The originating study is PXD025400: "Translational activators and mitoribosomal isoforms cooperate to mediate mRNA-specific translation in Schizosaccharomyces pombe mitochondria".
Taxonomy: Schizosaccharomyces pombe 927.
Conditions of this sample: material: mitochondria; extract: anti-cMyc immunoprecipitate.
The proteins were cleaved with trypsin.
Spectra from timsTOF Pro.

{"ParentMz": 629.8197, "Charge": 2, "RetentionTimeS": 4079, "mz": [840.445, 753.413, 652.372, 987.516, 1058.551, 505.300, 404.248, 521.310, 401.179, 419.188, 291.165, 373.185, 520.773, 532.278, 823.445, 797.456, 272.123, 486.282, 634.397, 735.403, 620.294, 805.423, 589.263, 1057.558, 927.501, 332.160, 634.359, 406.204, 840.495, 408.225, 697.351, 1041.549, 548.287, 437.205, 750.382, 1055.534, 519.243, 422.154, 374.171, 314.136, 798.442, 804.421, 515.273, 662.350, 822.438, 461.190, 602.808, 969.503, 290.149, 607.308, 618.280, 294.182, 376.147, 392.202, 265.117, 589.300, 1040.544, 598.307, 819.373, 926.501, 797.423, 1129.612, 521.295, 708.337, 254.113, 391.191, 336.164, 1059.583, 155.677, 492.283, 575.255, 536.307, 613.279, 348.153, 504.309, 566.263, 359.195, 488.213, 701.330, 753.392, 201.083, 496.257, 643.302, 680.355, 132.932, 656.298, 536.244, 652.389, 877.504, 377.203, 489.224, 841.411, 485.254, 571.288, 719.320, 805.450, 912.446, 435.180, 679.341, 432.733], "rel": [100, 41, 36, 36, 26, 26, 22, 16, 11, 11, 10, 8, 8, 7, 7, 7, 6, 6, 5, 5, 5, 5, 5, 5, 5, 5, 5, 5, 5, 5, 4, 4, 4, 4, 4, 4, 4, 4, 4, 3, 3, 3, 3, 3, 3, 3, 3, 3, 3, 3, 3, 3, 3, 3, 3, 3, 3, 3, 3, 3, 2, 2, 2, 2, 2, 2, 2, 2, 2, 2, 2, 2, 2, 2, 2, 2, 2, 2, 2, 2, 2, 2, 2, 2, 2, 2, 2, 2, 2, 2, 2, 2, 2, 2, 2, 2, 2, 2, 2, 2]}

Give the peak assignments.
b3-H2O: 254.113
b3: 272.123
internal-AAF: 290.149
y3: 291.165
internal-TLGS: 359.195
b4-H2O: 401.179
y4: 404.248
b4: 419.188
internal-STFT: 437.205
y9-H2O++: 485.254
b5-H2O: 488.213
y5: 505.300
y10-H2O++: 520.773
b6-H2O: 589.263
y6-H2O: 634.359
y6: 652.372
y7-H2O: 735.403
y7: 753.413
y8-H2O: 822.438
y8: 840.445
y9-H2O: 969.503
y9: 987.516
y10-H2O: 1040.544
y10: 1058.551

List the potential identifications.
EAAFSTFTLGSK - 99%
Likely also present: TTEEYIINFK, 2+, precursor 629.32. Ions: y2 294.182, y3 408.225, b4 461.190, y4 521.310, y6 797.456, y7 926.501, y8 1055.534